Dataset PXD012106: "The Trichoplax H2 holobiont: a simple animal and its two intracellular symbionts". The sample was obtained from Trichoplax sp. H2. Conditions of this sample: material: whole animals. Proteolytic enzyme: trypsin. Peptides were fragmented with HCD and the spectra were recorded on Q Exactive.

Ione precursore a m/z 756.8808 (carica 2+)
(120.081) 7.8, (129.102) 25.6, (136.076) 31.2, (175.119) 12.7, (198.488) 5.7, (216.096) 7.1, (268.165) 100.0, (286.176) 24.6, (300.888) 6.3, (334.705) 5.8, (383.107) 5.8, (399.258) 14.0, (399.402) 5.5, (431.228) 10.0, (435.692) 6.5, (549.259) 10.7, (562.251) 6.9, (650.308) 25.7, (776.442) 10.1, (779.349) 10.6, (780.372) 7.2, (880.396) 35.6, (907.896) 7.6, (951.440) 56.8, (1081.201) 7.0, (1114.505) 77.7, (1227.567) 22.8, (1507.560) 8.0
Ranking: {"ATILYATETGTSER": "firm, 99%"}
Modified residues: none
Theoretical neutral mass: 1511.7468 Da
Mass error: +0.2 ppm
Share of listed intensity explained: 76%
Bond coverage: 8 of 13
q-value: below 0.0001
From protein: Nitric oxide synthase (TRIADDRAFT_19964, B3RI11)
Measured neutral mass: 1511.747 Da
Fragment assignments: 136.08 [imm(Y)]; 175.12 [y1+]; 268.17 [b3-H2O+]; 286.18 [b3+]; 399.26 [b4+]; 549.26 [y5+]; 650.31 [y6+]; 779.35 [y7+]; 880.40 [y8+]; 951.44 [y9+]; 1114.51 [y10+]; 1227.57 [y11+]